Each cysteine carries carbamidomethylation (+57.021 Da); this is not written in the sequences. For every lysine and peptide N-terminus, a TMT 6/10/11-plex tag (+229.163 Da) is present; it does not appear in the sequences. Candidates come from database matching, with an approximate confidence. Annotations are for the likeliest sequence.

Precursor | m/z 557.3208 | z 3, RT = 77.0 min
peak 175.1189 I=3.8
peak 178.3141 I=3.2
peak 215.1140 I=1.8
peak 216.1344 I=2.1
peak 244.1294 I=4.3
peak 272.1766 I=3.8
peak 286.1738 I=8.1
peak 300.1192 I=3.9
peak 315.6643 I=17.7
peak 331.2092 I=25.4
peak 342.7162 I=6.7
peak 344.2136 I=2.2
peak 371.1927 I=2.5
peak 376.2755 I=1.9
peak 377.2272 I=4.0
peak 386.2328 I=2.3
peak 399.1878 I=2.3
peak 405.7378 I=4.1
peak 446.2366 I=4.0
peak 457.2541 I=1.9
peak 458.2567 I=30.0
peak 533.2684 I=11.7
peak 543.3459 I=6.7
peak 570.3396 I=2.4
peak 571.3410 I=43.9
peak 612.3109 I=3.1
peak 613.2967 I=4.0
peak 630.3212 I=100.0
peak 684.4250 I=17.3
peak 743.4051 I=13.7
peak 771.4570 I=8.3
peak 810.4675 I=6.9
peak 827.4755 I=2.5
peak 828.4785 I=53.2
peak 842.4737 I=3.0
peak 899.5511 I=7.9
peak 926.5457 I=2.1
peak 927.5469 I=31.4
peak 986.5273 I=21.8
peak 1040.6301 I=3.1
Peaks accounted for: 175.1189 = y1; 331.2092 = y3; 446.2366 = y4; 533.2684 = y5; 630.3212 = y6; 315.6643 = y6²⁺; 743.4051 = y7; 842.4737 = y8; 986.5273 = y10; 344.2136 = b1; 458.2567 = b2; 571.3410 = b3; 684.4250 = b4; 771.4570 = b5; 828.4785 = b6; 927.5469 = b7; 1040.6301 = b8; 215.1140 = y2-NH3; 612.3109 = y6-H2O; 613.2967 = y6-NH3; 810.4675 = b6-H2O; 543.3459 = a3; 899.5511 = a7; 244.1294 = internal-SGV; 300.1192 = internal-PSD; 399.1878 = internal-PSDV
Likeliest peptide: NNLISGVIPSDVGR (99%)
Modifications: only the fixed ones | Elemental formula: C69[13C]4H125N20[15N]O23 | Calculated mass: 1668.9362 Da | Bonds covered: 12 of 13 | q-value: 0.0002

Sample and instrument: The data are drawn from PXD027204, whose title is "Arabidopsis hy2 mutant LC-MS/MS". The sample was obtained from Arabidopsis thaliana. The sample: strain: Col-4; material: seedlings; genotype: wild type; medium: half-strength Murashige and Skoog, 1% sucrose, agar; fraction: 5. Proteolysis: trypsin. Run on Orbitrap Fusion Lumos, fragmented with HCD.